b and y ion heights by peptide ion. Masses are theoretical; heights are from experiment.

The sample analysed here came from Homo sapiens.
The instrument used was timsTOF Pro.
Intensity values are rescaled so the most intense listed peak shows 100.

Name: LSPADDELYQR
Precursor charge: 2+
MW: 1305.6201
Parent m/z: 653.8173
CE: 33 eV
M/Z I(rel) Annotation
466.241 33 y(3)
579.325 100 y(4)
708.367 61 y(5)
823.394 65 y(6)
938.421 82 y(7)
1009.458 92 y(8)
1106.511 93 y(9)
END

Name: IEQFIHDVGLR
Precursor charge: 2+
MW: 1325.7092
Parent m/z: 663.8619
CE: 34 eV
M/Z I(rel) Annotation
371.193 24 b(3)
444.293 61 y(4)
518.261 27 b(4)
559.320 42 y(5)
631.345 28 b(5)
696.379 100 y(6)
809.463 50 y(7)
956.531 15 y(8)
982.499 34 b(8)
1039.521 52 b(9)
1084.590 58 y(9)
1152.605 50 b(10)
1213.632 33 y(10)
END

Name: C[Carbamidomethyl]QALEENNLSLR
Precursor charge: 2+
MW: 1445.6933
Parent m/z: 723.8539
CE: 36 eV
M/Z I(rel) Annotation
289.096 69 b(2)
375.235 63 y(3)
473.218 55 b(4)
488.319 87 y(4)
602.260 48 b(5)
716.405 100 y(6)
731.303 36 b(6)
845.448 76 y(7)
974.490 56 y(8)
1087.574 46 y(9)
1158.611 83 y(10)
1272.589 34 b(11)
END

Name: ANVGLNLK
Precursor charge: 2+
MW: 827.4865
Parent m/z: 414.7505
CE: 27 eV
M/Z I(rel) Annotation
260.197 100 y(2)
285.156 49 b(3)
374.240 77 y(3)
455.261 51 b(5)
544.345 70 y(5)
643.414 47 y(6)
757.457 48 y(7)
END

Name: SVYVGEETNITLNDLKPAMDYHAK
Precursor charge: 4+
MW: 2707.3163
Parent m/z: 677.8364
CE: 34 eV
M/Z I(rel) Annotation
350.171 55 b(3)
518.272 40 y(4)
644.821 33 y(11)++
758.385 100 y(13)++
764.340 34 y(6)
808.909 51 y(14)++
835.377 26 y(7)
932.429 40 y(8)
972.996 56 y(17)++
972.999 36 b(18)++
1037.517 26 y(18)++
1060.524 59 y(9)
1102.039 44 y(19)++
1130.549 9 y(20)++
1173.609 11 y(10)
END